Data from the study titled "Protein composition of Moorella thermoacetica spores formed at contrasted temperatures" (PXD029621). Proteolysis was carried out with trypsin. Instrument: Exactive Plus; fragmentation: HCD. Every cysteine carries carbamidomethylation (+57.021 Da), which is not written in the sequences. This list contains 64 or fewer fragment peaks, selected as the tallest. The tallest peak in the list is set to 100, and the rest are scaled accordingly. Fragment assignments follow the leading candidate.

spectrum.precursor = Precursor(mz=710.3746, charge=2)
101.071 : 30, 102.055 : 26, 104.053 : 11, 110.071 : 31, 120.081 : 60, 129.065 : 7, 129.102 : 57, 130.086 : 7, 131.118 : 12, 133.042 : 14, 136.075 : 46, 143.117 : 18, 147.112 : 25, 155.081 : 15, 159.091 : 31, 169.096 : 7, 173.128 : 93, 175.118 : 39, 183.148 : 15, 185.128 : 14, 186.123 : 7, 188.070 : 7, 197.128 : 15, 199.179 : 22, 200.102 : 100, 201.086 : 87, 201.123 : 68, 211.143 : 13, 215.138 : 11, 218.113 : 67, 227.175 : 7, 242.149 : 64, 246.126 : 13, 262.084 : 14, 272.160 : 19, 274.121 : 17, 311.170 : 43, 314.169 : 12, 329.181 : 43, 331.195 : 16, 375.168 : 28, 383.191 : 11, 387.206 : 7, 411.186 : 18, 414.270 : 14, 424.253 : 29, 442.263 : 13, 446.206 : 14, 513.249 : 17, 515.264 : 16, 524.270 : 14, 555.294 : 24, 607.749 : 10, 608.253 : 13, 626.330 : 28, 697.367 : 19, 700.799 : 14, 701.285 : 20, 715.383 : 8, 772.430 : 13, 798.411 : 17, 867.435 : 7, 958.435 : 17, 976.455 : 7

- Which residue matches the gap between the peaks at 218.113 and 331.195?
  The gap equals 113.082 and corresponds to leucine or isoleucine (L/I), which has a residue mass of 113.084.

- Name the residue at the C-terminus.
  It is alanine (A).

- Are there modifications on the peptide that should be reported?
  No modifications to list.

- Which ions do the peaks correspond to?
  218.113	y2 +QA
331.195	y3 +L
201.123	b2 +SI
272.160	b3 +A
329.181	b4 +G
442.263	b5 +I
715.383	b8 +MAA
976.455	b10 +TC
200.102	y2-H2O
201.086	y2-NH3
314.169	y3-NH3
311.170	b4-H2O
424.253	b5-H2O
555.294	b6-H2O
626.330	b7-H2O
697.367	b8-H2O
798.411	b9-H2O
173.128	a2
414.270	a5
242.149	internal IAG
274.121	internal MAA
375.168	internal TCI
387.206	internal CIL
446.206	internal ATCI
515.264	internal CILQ
101.071	imm Q
104.053	imm M
133.042	imm C(cam)

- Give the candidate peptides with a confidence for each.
  SIAGIMAATCILQA
Match confidence: probable, 90%